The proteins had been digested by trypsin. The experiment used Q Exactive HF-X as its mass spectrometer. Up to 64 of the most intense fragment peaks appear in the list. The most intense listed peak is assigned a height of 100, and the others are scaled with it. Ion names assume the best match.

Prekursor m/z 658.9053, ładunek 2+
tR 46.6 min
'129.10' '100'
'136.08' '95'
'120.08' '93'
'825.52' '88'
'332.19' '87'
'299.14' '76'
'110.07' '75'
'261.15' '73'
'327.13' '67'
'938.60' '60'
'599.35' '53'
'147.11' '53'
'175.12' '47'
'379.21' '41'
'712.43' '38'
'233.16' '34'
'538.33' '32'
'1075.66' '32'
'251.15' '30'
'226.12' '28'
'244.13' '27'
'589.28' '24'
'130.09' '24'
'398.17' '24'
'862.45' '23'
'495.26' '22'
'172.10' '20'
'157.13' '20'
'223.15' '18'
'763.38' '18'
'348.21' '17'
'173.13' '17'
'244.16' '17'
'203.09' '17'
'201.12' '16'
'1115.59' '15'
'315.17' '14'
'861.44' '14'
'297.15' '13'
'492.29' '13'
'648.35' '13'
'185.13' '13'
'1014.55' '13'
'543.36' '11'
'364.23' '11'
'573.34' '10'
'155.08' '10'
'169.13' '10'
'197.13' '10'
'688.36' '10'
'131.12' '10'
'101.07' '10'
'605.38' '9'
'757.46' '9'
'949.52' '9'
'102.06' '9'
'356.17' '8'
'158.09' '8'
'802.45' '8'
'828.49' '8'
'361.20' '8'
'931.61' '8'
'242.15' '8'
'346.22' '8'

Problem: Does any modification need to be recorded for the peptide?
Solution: No, none.

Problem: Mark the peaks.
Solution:
175.12 → y1
599.35 → y5
712.43 → y6
825.52 → y7
938.60 → y8
1075.66 → y9
538.33 → y9²⁺
242.15 → b2
379.21 → b3
492.29 → b4
605.38 → b5
158.09 → y1-NH3
361.20 → b3-H2O
364.23 → int(HLL)
101.07 → Q immonium
110.07 → H immonium

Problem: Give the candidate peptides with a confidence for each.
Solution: LQHLLLPVLDR
How sure: confident, 99%
Not ruled out: -

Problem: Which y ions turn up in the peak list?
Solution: y1, y5, y6, y7, y8 and y9.